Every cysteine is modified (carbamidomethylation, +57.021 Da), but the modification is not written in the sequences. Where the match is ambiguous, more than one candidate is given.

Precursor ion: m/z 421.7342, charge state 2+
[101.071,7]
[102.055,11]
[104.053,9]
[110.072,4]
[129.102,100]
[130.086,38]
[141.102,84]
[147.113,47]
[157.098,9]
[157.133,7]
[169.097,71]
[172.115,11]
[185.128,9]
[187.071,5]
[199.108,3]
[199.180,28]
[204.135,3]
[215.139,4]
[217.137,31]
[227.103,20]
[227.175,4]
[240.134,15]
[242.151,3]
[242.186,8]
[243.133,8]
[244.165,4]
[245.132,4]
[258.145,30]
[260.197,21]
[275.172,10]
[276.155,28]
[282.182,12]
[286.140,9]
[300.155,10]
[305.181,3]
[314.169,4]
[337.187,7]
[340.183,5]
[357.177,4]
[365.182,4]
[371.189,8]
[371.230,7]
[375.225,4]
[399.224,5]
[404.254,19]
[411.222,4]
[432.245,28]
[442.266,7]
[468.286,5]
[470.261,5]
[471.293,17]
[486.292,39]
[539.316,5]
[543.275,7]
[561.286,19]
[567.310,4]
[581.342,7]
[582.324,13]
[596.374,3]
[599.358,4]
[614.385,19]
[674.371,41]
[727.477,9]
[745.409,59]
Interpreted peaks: y1 at 147.113 | y2 at 276.155 | y3 at 375.225 | y4 at 432.245 | y5 at 561.286 | y6 at 674.371 | y7 at 745.409 | b2 at 169.097 | b3 at 282.182 | b4 at 411.222 | b6 at 567.310 | y1-H2O at 129.102 | y1-NH3 at 130.086 | y2-H2O at 258.145 | y5-H2O at 543.275 | a2 at 141.102 | a6 at 539.316 | internal GV at 157.098 | internal AL-CO at 157.133 | internal AL at 185.128 | internal EG at 187.071 | internal LE-CO at 215.139 | internal LE at 243.133 | internal EGV at 286.140 | internal LEG at 300.155 | internal ALE at 314.169 | internal ALEG at 371.189 | internal LEGV at 399.224 | immonium E at 102.055
Peptide call: PALEGVEK, 0.99
Formula: C37H63N9O13; Error: -0.8 ppm; Intensity explained: 65%; Bonds covered: 7 of 7; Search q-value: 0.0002; Precursor neutral mass: 841.454 Da; Residues the ladder does not order: none

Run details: Proteins were subjected to digestion with trypsin. Acquired on Q Exactive HF with HCD.